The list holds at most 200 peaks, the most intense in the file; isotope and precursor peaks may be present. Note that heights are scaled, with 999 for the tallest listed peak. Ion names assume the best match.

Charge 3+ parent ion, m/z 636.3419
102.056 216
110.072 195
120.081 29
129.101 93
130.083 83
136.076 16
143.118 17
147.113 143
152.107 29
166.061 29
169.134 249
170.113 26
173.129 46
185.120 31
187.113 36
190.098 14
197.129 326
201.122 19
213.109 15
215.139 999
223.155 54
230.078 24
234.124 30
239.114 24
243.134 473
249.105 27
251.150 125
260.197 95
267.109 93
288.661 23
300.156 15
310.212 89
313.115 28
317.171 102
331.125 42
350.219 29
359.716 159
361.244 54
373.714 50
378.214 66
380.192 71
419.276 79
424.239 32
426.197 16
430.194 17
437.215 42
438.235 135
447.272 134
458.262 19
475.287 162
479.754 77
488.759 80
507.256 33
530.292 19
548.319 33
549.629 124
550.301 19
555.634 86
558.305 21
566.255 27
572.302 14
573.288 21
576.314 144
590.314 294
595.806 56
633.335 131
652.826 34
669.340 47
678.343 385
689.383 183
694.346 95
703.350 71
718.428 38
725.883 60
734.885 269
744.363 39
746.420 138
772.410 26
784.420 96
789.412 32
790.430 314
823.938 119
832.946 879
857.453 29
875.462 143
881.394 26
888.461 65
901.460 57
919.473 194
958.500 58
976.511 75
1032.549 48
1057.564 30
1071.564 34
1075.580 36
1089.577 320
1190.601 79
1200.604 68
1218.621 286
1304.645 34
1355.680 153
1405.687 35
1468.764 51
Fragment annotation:
y1+	147.11
y2+	260.20
y3+	361.24
y4+	475.29
y5+	590.31
y6+	689.38
y7+	790.43
y8+	919.47
y9+	1032.55
y10+	1089.58
y12+	1355.68
y12++	678.34
y13+	1468.76
y13++	734.89
y14++	784.42
y15++	832.95
y15+++	555.63
b2+	243.13
b8+	875.46
b8++	438.24
y1-H2O+	129.10
y4-NH3+	458.26
y5-H2O+	572.30
y5-NH3+	573.29
y8-H2O+	901.46
y10-H2O+	1071.56
y12-H2O++	669.34
y13-H2O++	725.88
y15-H2O++	823.94
y16-H2O++	888.46
b8-H2O+	857.45
a2+	215.14
internal PV-CO	169.13
internal TV-CO	173.13
internal PV	197.13
internal TV	201.12
internal LH-CO	223.16
internal DN	230.08
internal HE-CO	239.11
internal LH	251.15
internal HE	267.11
internal EGL	300.16
internal PVL	310.21
internal DNT-H2O	313.12
internal DNT	331.13
internal VLH	350.22
internal LHE	380.19
internal TVDN	430.19
internal LHEG	437.22
internal PVLH	447.27
internal PVLHE	576.31
internal PVLHEG	633.34
E immonium	102.06
H immonium	110.07
Ranked matches: {"LEPVLHEGLETVDNTLK": 0.99}
Monoisotopic mass: 1906.0048 Da; Error: -0.5 ppm; Matched intensity: 76%; Bonds covered: 14 of 16; From protein: BPI fold-containing family A member 2 (BPIFA2, Q96DR5); Residues: 36-52; Protein's organism: Homo sapiens

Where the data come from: The sample originates from Homo sapiens. The study asks whether the salivary proteome differs between Parkinson's disease patients and age- and sex-matched healthy controls, as a potential source of biomarkers. Saliva from 24 patients and 15 controls was analysed by label-free LC-MS/MS, and upstream regulators were predicted. Recorded for this sample: material: saliva. Cleavage enzyme: trypsin. The instrument used was Q Exactive.